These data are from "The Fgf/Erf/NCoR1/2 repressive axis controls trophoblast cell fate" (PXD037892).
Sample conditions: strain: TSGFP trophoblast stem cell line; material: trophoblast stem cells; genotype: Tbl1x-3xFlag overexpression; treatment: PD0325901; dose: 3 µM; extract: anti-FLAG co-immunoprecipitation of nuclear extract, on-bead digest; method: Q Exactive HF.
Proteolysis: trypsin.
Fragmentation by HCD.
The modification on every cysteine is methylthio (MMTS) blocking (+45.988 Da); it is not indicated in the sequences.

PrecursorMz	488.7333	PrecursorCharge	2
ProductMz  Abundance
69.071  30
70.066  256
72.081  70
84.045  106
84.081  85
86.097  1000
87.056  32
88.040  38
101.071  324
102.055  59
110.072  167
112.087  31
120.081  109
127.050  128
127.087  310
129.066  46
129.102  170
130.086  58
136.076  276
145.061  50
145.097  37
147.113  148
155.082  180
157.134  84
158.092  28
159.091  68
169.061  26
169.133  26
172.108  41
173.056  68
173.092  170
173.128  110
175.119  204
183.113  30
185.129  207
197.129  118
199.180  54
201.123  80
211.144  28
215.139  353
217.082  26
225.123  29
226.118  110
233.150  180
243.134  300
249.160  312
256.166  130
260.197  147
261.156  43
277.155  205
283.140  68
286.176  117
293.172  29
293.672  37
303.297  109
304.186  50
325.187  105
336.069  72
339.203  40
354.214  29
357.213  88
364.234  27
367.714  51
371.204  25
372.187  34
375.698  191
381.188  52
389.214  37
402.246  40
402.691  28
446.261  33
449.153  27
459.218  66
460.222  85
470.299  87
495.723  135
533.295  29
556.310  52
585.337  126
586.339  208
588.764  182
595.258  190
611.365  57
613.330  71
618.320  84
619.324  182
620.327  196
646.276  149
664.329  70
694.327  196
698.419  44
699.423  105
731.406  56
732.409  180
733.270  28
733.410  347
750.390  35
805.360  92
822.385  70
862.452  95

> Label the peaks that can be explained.
y1: 147.113
y2: 260.197
y4: 446.261
y5: 595.258
y6: 694.327
y7: 822.385
y8²⁺: 460.222
b2: 155.082
b3: 283.140
y1-H2O: 129.102
y1-NH3: 130.086
y7-NH3: 805.360
y7-H2O²⁺: 402.691
a2: 127.087
internal-PQV: 325.187
internal-CGE: 336.069
internal-CGEL: 449.153
imm P: 70.066
imm V: 72.081
imm E-H2O: 84.045
imm K-NH3: 84.081
imm L/I: 86.097
imm Q: 101.071
imm E: 102.055

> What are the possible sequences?
GPQVCGELK
Confidence: confident, 99%

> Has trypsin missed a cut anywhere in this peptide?
Count: 0.

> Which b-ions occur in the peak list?
b2 and b3.

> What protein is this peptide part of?
AHNAK nucleoprotein (Ahnak, E9Q616), residues 5206 to 5214.